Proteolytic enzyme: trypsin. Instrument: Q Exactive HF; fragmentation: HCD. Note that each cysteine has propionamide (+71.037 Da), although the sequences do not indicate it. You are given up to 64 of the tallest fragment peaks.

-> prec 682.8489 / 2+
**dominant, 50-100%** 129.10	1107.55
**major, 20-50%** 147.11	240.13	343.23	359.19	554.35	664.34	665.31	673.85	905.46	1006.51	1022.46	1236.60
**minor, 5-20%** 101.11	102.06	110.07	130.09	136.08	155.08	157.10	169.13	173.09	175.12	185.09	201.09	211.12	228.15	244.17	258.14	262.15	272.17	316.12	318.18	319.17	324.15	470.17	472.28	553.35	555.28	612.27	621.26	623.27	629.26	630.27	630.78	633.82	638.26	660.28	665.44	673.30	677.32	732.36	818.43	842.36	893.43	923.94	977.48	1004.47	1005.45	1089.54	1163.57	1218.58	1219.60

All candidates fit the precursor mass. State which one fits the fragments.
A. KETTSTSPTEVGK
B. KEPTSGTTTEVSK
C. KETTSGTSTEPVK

C
Ion types: b and y; matched: 9 for A, 6 for B and 13 for C.

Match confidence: very strong
Fragment ions:
mz,ion
129.10,y1-H2O
1107.55,y11
147.11,y1
1236.60,y12
343.23,y3
673.85,prec-H2O^2+
240.13,b2-H2O
1022.46,b10
359.19,b3
905.46,y9
1006.51,y10
1218.58,b12
818.43,y8
130.09,y1-NH3
258.14,b2
893.43,b9
101.11,a1
472.28,y4
102.06,imm(E)
1089.54,y11-H2O